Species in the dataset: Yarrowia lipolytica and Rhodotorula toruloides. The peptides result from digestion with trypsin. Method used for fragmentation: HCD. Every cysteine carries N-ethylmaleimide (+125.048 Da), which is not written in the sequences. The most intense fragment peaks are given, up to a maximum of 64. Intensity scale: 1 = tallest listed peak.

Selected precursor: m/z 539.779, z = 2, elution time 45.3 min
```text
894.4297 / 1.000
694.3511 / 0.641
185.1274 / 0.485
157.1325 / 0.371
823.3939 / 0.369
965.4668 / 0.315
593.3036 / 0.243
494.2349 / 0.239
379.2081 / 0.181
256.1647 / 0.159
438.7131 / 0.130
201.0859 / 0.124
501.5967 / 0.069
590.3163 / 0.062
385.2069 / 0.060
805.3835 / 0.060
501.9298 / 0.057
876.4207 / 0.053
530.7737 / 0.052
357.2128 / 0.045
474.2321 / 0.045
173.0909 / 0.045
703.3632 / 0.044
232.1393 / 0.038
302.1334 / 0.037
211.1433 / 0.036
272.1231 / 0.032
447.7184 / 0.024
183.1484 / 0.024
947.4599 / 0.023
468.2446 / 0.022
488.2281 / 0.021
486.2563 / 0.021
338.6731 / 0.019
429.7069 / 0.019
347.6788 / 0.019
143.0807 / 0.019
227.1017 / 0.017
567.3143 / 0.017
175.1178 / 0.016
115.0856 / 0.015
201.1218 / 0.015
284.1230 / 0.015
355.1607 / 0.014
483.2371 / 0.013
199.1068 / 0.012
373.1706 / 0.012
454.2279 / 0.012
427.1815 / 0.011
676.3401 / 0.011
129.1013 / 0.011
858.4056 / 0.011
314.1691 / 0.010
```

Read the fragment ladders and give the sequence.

Precursor at m/z 539.779 and 2+, hence neutral mass 1077.543 Da.

From a start of water plus a proton (19.018), the y ions read from the C-terminal end:
y1 175.1178: +156.1000 = R
y2 232.1393: +57.0215 = G
y3 379.2081: +147.0688 = F
y4 494.2349: +115.0268 = D
y5 593.3036: +99.0687 = V
y6 694.3511: +101.0475 = T
y7 823.3939: +129.0428 = E
y8 894.4297: +71.0358 = A
y9 965.4668: +71.0371 = A
From the final y ion to the full peptide (MH+): 113.08 = L/I

Start at 1.007 (a proton) and follow the b series from the N-terminus:
b2 185.1274: +184.1201 = a gap consistent with A + L/I
b3 256.1647: +71.0373 = A
b4 385.2069: +129.0422 = E
b5 486.2563: +101.0494 = T

The matched sequence, LAAETVDFGR, has a theoretical mass of 1077.545 Da. Note that the steps do not separate L from I.

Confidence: 0.99
Fragment ions: 175.1178 = y1, 232.1393 = y2, 379.2081 = y3, 494.2349 = y4, 593.3036 = y5, 694.3511 = y6, 347.6788 = y6++, 823.3939 = y7, 894.4297 = y8, 447.7184 = y8++, 965.4668 = y9, 483.2371 = y9++, 185.1274 = b2, 256.1647 = b3, 385.2069 = b4, 486.2563 = b5, 676.3401 = y6-H2O, 338.6731 = y6-H2O++, 805.3835 = y7-H2O, 876.4207 = y8-H2O, 438.7131 = y8-H2O++, 947.4599 = y9-H2O, 474.2321 = y9-H2O++, 468.2446 = b5-H2O, 567.3143 = b6-H2O, 157.1325 = a2, 357.2128 = a4, 530.7737 = precursor-H2O++, 115.0856 = internal AA-CO, 143.0807 = internal AA, 173.0909 = internal AE-CO, 201.0859 = internal AE, 201.1218 = internal TV, 272.1231 = internal AAE, 284.1230 = internal AET-H2O, 302.1334 = internal AET, 373.1706 = internal AAET